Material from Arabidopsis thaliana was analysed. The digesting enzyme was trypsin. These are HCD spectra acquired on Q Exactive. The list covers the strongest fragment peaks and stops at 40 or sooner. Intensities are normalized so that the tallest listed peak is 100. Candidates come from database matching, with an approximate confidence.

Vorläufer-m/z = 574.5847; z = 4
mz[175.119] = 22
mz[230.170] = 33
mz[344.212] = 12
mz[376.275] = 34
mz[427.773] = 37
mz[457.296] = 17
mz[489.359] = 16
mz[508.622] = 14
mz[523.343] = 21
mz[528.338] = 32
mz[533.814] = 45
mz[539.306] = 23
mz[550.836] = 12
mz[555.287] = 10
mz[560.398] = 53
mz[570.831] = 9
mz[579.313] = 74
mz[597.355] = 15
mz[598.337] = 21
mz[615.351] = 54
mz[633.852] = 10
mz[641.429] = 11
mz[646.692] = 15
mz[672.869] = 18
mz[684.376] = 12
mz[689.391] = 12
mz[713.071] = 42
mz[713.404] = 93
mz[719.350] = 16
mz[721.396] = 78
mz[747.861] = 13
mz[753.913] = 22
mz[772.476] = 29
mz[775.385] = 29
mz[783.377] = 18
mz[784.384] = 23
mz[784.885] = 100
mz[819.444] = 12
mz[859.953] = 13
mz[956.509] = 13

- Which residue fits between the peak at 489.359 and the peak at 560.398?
  Gap 71.039: alanine (A), residue mass 71.037.

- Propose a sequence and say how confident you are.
  [TMT6plex]-NIAIGRPDEATRPDALK[TMT6plex]
Estimated confidence: 99%
Could also be: -

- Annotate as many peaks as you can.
  230.170: whole tag, 344.212: b(1), 376.275: y(1), 427.773: b(6)++, 457.296: b(2), 489.359: y(2), 508.622: b(12)+++, 528.338: b(3), 533.814: b(8)++, 550.836: y(8)++, 560.398: y(3), 579.313: b(14)+++, 598.337: b(9)++, 615.351: y(9)++, 633.852: b(10)++, 672.869: y(10)++, 684.376: b(11)++, 721.396: y(11)++, 753.913: b(12)-NH3++, 772.476: y(5), 819.444: y(13)-NH3++, 859.953: b(14)-NH3++

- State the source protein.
  Aquaporin TIP1-1 (TIP1-1, P25818), residues 5 to 21; it is shared, with other genes numbering 1.

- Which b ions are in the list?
  b1, b2, b3, b6, b8, b9, b10, b11, b12 and b14.

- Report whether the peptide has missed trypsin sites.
  None were missed.

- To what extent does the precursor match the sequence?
  The calculated value is m/z 574.5851, and the resulting error is -0.7 ppm.